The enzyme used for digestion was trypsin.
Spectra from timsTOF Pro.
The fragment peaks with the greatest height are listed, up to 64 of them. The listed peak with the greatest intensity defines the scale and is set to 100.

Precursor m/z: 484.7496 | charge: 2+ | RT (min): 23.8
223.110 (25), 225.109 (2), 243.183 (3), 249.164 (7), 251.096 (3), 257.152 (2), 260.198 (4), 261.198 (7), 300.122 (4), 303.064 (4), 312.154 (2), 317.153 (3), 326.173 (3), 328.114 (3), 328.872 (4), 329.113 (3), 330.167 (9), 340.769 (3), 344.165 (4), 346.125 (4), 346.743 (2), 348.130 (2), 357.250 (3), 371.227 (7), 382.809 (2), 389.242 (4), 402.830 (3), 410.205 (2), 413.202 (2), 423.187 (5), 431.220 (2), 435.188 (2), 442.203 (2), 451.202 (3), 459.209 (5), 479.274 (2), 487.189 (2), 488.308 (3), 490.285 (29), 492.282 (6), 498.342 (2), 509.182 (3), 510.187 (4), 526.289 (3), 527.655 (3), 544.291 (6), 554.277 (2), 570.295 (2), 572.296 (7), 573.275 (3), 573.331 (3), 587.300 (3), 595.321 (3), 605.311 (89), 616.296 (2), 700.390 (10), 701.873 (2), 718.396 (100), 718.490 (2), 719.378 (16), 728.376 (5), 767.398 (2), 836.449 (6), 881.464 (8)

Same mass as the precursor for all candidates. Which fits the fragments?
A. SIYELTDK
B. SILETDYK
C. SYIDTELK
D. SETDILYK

C fits best.

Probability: 99%
Interpreted peaks: a2 223.110, y2 260.198, internal IDT-H2O 312.154, internal DTE-H2O 328.114, internal IDT 330.167, internal DTE 346.125, y3-H2O 371.227, y3 389.242, internal IDTE 459.209, y4 490.285, y5-H2O 587.300, y5 605.311, y6-H2O 700.390, y6 718.396, y7 881.464